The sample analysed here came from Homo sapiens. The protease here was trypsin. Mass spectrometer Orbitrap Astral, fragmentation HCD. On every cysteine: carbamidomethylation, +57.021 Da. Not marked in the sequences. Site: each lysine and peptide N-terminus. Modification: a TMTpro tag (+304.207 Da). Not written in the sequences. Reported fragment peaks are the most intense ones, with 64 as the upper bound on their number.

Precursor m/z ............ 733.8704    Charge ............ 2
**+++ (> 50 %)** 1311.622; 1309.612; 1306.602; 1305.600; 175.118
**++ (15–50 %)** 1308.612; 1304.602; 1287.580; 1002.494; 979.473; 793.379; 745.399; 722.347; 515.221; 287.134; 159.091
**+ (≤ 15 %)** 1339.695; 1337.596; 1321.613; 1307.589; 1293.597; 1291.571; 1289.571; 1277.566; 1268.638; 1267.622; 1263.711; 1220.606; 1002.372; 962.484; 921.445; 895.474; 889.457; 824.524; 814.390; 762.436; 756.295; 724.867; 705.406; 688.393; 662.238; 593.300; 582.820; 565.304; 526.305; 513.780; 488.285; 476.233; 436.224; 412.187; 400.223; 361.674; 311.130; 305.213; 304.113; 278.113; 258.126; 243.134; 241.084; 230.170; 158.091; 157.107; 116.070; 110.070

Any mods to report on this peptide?
None.

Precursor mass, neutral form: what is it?
Using (m/z − 1.00728) × 2, the mass is 1465.726 Da.

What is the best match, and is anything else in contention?
CQEAWALER (0.99)

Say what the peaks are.
157.107: y1-H2O
158.091: y1-NH3
159.091: immonium W
175.118: y1
287.134: y2-NH3
305.213: intact tag
400.223: y3-NH3
488.285: y4
515.221: internal QEAW
565.304: a2
593.300: b2
722.347: b3
724.867: precursor-H2O²⁺
745.399: y6
793.379: b4
979.473: b5
1002.494: y8

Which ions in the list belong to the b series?
b2, b3, b4 and b5.

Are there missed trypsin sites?
The peptide contains none.